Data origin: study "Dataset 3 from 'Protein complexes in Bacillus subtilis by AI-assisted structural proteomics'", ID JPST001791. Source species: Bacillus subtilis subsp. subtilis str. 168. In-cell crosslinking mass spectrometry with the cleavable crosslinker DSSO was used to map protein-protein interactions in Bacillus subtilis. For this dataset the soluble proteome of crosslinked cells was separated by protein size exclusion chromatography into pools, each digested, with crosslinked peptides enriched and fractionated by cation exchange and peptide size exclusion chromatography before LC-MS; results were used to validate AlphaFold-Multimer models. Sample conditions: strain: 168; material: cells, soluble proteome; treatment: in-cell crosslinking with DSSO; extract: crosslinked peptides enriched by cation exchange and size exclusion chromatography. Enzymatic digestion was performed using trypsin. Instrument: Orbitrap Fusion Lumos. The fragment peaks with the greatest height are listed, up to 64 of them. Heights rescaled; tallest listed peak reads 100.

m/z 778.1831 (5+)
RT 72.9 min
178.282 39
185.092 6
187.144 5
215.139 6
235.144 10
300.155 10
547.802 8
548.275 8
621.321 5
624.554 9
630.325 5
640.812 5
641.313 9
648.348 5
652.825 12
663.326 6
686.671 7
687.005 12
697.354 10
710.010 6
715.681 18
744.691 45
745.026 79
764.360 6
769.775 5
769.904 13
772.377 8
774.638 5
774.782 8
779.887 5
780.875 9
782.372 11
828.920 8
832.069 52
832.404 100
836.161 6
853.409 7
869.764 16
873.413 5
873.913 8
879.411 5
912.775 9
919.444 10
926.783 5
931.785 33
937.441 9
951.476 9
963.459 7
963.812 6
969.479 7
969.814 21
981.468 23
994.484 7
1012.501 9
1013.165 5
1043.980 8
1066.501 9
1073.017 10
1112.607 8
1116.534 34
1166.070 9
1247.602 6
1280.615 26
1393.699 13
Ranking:
  LTEGFSFAQLGELYVSSALQWHQEGNHHIETMVK, probability 90%
Elemental formula: C175H260N46O53S
Intensity explained: 69%
Cleavages seen: 15 of 33
Protein: Uncharacterized ATPase YjoB (yjoB, O34703)
Organism: Bacillus subtilis
Neutral mass: 3885.879 Da
Order not shown by the fragments: L1-T2, E3-F5, S6-F7, A18-L19, W21-K34
Fragment assignments:
187.144: a2
215.139: b2
300.155: internal LGE
548.275: b5
686.671: y17+++
687.005: y17+++ M+1
715.681: y18+++
744.691: y19+++
745.026: y19+++ M+1
764.360: b7-H2O
774.782: p-NH3^5
782.372: b7
832.069: y21+++
832.404: y21+++ M+1
853.409: b8
869.764: y22+++
873.413: y14++
873.913: y14++ M+1
912.775: y23+++
931.785: y24+++
937.441: y15++
963.459: b9-H2O
969.479: y25+++
969.814: y25+++ M+1
981.468: b9
1073.017: y18++
1116.534: y19++
1166.070: y20++
1247.602: y21++
1280.615: b12
1393.699: b13